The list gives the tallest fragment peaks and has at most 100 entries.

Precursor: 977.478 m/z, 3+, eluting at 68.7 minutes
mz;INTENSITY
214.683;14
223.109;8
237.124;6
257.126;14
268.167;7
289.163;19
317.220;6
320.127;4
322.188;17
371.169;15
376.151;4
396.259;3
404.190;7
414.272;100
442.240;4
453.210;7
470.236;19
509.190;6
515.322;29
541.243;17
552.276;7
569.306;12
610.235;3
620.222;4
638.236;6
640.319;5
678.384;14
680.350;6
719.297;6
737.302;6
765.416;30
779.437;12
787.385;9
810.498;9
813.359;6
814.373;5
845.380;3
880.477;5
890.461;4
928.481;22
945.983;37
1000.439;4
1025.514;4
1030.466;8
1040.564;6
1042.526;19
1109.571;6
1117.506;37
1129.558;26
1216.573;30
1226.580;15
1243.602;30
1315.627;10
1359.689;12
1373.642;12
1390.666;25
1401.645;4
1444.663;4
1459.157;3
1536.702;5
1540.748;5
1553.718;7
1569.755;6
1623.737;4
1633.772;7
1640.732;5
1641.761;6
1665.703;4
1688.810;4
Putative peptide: NAANVVKIETSYSYFNSNYSYTPGLK
Est. probability: 0.99
Other candidates: none in contention
Chemical formula: C133H196N32O43 | Theoretical neutral mass: 2929.4134 Da | Share of listed intensity explained: 62% | Backbone bonds with an ion: 18 of 25 | Protein match: DNA/RNA-binding protein ALBA4 (ALBA4, A0A5K1K8Y8) | Position in protein: 74-99 | Organism: Plasmodium falciparum | Precursor neutral mass: 2929.412 Da | Order not shown by the fragments: N1-A3, E9-T10, S11-S13, G24-K26
Marked peaks: y3 at 317.220; y4 at 414.272; y5 at 515.322; y6 at 678.384; y7 at 765.416; y8 at 928.481; y9 at 1042.526; y10 at 1129.558; y11 at 1243.602; y12 at 1390.666; y13 at 1553.718; y19 2+ at 1117.506; b3 at 257.126; b4 at 371.169; b5 at 470.236; b6 at 569.306; b8 at 810.498; b10 at 1040.564; b14 at 1540.748; y4-H2O at 396.259; y11-NH3 at 1226.580; y12-NH3 at 1373.642; y13-NH3 at 1536.702; y14-NH3 at 1623.737; b5-NH3 at 453.210; b6-NH3 at 552.276; b13-H2O at 1359.689; b13-H2O 2+ at 680.350; a5 at 442.240; int(PGL) at 268.167

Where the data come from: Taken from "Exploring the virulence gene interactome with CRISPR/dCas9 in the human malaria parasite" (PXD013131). The sample was taken from Plasmodium falciparum 3D7. Peptides were produced with trypsin as the protease. Fragmentation: HCD; instrument: Q Exactive HF-X.